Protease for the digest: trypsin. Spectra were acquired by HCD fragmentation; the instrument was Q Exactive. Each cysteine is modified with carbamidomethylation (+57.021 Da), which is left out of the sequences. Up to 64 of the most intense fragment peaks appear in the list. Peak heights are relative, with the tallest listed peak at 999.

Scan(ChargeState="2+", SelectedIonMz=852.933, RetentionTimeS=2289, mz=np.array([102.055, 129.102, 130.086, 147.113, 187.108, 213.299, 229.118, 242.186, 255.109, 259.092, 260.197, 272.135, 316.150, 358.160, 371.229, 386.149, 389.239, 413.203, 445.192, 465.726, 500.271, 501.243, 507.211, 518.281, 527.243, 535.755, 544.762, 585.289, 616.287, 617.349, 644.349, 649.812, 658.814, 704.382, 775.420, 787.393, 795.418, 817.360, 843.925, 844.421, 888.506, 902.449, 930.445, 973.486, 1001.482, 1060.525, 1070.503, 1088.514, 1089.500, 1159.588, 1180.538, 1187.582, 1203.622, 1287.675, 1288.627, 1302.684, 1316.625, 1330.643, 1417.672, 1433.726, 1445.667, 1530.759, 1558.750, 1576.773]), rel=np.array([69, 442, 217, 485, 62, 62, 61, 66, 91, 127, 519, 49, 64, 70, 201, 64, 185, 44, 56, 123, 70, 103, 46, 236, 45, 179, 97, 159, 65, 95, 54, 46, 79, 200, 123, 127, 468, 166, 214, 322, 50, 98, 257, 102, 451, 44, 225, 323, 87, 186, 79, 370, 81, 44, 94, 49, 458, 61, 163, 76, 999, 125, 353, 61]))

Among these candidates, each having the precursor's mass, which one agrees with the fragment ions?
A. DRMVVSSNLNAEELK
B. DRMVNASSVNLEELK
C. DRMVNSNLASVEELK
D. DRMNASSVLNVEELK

Best fit: C

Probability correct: 0.99
Identified fragments:
m/z 1445.667: b13
m/z 260.197: y2
m/z 147.113: y1
m/z 795.418: y14^2
m/z 1316.625: b12
m/z 1001.482: b9
m/z 129.102: y1-H2O
m/z 1187.582: b11
m/z 1558.750: b14
m/z 1088.514: b10
m/z 844.421: precursor-NH3^2
m/z 930.445: b8
m/z 518.281: y4
m/z 1070.503: b10-H2O
m/z 130.086: y1-NH3
m/z 843.925: precursor-H2O^2
m/z 371.229: y3-H2O
m/z 704.382: y6
m/z 1159.588: a11
m/z 389.239: y3
m/z 535.755: b10-H2O^2
m/z 817.360: b7
m/z 1417.672: a13
m/z 585.289: b11-H2O^2
m/z 259.092: EE internal
m/z 1530.759: a14
m/z 775.420: y7
m/z 465.726: b8^2
m/z 501.243: b9^2
m/z 973.486: a9
m/z 902.449: a8
m/z 544.762: b10^2
m/z 617.349: y5
m/z 1288.627: a12
m/z 255.109: b2-NH3
m/z 1203.622: y11
m/z 658.814: b12^2
m/z 1433.726: y13
m/z 500.271: y4-H2O
m/z 358.160: VEE internal
m/z 102.055: immonium E
m/z 242.186: y2-H2O
m/z 616.287: b5
m/z 386.149: b3-NH3
m/z 316.150: SVE internal
m/z 187.108: SV internal
m/z 229.118: VE internal
m/z 445.192: SVEE internal
m/z 888.506: y8
m/z 1302.684: y12
m/z 272.135: b2
m/z 649.812: b12-H2O^2
m/z 1060.525: a10